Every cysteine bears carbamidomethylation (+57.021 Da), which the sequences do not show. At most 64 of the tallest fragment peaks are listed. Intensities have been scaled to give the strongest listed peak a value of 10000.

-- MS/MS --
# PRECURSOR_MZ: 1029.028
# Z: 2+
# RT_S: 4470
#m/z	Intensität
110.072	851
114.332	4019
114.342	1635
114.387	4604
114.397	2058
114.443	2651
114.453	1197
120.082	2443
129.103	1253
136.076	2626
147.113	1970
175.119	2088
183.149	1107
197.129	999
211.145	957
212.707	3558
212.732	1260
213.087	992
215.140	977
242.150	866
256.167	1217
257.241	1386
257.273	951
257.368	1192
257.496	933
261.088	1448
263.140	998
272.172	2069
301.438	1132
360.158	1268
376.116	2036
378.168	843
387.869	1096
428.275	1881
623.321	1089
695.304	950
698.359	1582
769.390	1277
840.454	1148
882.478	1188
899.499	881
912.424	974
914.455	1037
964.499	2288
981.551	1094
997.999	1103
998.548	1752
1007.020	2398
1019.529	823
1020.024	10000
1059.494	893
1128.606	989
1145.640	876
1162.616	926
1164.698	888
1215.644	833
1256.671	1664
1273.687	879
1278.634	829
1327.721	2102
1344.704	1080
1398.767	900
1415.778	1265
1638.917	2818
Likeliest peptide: ETFYTAAQFVLATGERPR [0.99]
Monoisotopic mass: 2056.0378 Da
Matched intensity: 44%
Bonds covered: 10 of 17
Species: Danio rerio
Precursor neutral mass: 2056.041 Da
Residues the ladder does not order: T2-F3, Y4-T5, L11-E15
Interpreted peaks: 120.082 (imm(F)), 136.076 (imm(Y)), 175.119 (y1), 213.087 (b2-H2O), 272.172 (y2), 360.158 (b3-H2O), 378.168 (b3), 428.275 (y3), 695.304 (b6-H2O), 698.359 (y6-NH3), 769.390 (y7-NH3), 840.454 (y15++), 882.478 (y8-NH3), 899.499 (y8), 912.424 (b8), 964.499 (y17++), 981.551 (y9-NH3), 1020.024 (precursor-H2O++), 1059.494 (b9), 1128.606 (y10-NH3), 1145.640 (y10), 1256.671 (y11-NH3), 1273.687 (y11), 1327.721 (y12-NH3), 1398.767 (y13-NH3), 1415.778 (y13)

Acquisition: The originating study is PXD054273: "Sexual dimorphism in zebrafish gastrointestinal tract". The sample under study is from Danio rerio. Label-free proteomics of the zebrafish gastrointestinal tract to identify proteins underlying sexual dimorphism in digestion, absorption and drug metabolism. Sample details: material: gastrointestinal tract. Proteolytic enzyme: trypsin. The fragmentation method was HCD, and the measurements were made on Q Exactive HF.